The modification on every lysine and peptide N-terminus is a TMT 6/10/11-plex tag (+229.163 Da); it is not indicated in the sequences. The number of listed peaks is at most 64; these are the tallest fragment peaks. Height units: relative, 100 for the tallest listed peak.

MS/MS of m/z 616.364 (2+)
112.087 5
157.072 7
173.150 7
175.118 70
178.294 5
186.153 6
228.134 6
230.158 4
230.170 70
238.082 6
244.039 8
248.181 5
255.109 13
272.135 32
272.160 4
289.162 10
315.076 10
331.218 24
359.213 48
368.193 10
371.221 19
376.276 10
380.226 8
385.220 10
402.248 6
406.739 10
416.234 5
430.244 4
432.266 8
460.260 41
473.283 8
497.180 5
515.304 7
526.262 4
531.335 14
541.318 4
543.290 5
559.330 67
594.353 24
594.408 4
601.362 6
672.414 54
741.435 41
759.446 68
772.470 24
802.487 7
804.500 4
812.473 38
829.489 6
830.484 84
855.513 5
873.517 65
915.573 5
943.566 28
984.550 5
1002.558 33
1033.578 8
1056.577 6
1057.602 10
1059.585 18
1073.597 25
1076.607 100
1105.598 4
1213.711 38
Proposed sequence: ETVLSALNR
Conf.: almost certain
Chemical formula: C50[13C]4H95N14[15N]O17
Calculated mass: 1230.7135 Da
Matched intensity: 66%
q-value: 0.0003
From protein: Programmed cell death 6-interacting protein (PDCD6IP, A0A8C0PIN7)
Measured neutral mass: 1230.713 Da
Order taken from the database: none
Peak assignments: 175.118 [y1] | 289.162 [y2] | 402.248 [y3] | 473.283 [y4] | 772.470 [y7] | 873.517 [y8] | 359.213 [b1] | 460.260 [b2] | 559.330 [b3] | 672.414 [b4] | 759.446 [b5] | 830.484 [b6] | 943.566 [b7] | 1057.602 [b8] | 272.135 [y2-NH3] | 385.220 [y3-NH3] | 543.290 [y5-NH3] | 855.513 [y8-H2O] | 541.318 [b3-H2O] | 741.435 [b5-H2O] | 812.473 [b6-H2O] | 331.218 [a1] | 432.266 [a2] | 531.335 [a3] | 802.487 [a6] | 915.573 [a7] | 228.134 [int LN] | 272.160 [int LSA] | 112.087 [immonium R-NH3] | 230.170 [cleaved tag]

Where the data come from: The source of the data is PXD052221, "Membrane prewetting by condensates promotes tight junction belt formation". Derived from Canis lupus familiaris. Experimental condition: strain: MDCK-II. Cleaved with trypsin. Instrument = Orbitrap Fusion Lumos.